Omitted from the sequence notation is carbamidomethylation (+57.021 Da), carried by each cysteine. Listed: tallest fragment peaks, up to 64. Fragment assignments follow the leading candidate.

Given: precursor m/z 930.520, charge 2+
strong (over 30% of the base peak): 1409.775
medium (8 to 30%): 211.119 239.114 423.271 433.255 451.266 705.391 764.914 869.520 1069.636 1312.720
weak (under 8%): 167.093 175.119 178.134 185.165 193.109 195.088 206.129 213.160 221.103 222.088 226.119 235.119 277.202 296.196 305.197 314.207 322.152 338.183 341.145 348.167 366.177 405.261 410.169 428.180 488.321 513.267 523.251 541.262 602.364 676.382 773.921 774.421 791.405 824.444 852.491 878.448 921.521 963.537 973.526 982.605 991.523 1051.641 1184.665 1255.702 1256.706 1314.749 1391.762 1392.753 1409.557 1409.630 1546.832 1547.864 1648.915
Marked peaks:
1409.775  y14
869.520  y8
423.271  a4
1069.636  y10
451.266  b4
211.119  internal TH-CO
1312.720  y13
239.114  internal TH
705.391  y14++
433.255  b4-H2O
764.914  y15-H2O++
175.119  y1
235.119  internal HP
341.145  internal PGAD
1184.665  y11
213.160  b2
1392.753  y14-NH3
185.165  a2
824.444  y16++
774.421  y15++ iso1
982.605  y9
773.921  y15++
1256.706  y12 iso1
1391.762  y14-H2O
1255.702  y12
541.262  internal PGADSL
1546.832  y15
314.207  b3
221.103  internal TH-H2O
852.491  y8-NH3
296.196  b3-H2O
791.405  b8
991.523  b10
338.183  internal VTH
488.321  y4
921.521  p-H2O++
602.364  y5
676.382  b7
428.180  internal PGADS
226.119  internal PGA
Leading candidate: LVTHPGADSLPGLNSLLR (confidence 99%)
Chemical formula: C82H138N24O25
Theoretical neutral mass: 1859.0265 Da
Taxon: Homo sapiens
Neutral mass: 1859.025 Da

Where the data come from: This sample is of Homo sapiens origin. Experimental condition: clinical group: histologically normal; time: adult; material: monocytes; extract: basic reversed-phase peptide fractionation; method: basic reversed-phase fractionation, LTQ Orbitrap Elite; fraction: 05. Fragmentation technique: HCD.